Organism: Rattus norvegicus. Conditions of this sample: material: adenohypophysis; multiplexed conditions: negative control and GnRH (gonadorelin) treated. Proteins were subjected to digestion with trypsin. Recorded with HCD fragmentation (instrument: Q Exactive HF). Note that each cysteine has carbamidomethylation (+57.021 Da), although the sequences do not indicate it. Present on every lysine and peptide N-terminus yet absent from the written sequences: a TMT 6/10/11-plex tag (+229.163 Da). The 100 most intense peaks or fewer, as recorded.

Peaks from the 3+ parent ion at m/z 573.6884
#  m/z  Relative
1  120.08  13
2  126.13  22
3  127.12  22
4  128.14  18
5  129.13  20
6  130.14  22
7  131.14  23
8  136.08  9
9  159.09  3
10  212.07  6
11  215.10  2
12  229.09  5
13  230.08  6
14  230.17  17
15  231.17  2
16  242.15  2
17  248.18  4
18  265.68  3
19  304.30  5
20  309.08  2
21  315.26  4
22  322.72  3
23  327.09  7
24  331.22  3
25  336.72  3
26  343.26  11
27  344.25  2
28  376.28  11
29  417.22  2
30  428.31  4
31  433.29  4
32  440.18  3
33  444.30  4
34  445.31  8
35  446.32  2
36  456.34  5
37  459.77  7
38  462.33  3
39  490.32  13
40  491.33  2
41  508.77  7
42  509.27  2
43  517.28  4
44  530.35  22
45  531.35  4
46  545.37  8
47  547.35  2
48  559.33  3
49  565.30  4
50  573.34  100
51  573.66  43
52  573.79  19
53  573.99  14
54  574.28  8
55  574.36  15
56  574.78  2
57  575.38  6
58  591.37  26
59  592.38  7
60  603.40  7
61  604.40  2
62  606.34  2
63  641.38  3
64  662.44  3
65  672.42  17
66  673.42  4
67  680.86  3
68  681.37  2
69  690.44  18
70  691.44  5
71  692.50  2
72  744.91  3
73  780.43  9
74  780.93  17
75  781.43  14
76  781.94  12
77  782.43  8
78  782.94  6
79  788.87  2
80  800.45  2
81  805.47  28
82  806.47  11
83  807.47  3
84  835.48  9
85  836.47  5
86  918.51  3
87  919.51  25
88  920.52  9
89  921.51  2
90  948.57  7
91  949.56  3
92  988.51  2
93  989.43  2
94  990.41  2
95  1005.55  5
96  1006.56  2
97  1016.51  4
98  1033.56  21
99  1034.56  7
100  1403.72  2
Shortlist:
#1 ESLIYLLQPGK, 0.99
PTMs: only the fixed ones
Molecular formula: C75[13C]8H137N15[15N]2O21
Matched intensity: 27%
Bond coverage: 7 of 10
From protein: Thiamine pyrophosphokinase (Tpk1, A0A9K3Y7A3)
Protein positions: 159-169
Observed mass: 1718.043 Da
Residues the ladder does not order: E1-L3, L7-Q8
Marked peaks:
| m/z | ion |
|---|---|
| 376.28 | y1 +K |
| 433.29 | y2 +G |
| 530.35 | y3 +P |
| 265.68 | y3²⁺ |
| 559.33 | b3 +ESL |
| 672.42 | b4 +I |
| 835.48 | b5 +Y |
| 948.57 | b6 +L |
| 641.38 | y4-NH3 |
| 331.22 | a1 |
| 136.08 | Imm-Y |
| 230.17 | tag ion |
| 126.13 | reporter ion |
| 127.12 | reporter ion |
| 128.14 | reporter ion |
| 129.13 | reporter ion |
| 130.14 | reporter ion |
| 131.14 | reporter ion |
| 231.17 | tag ion+i |
| 673.42 | b4+i |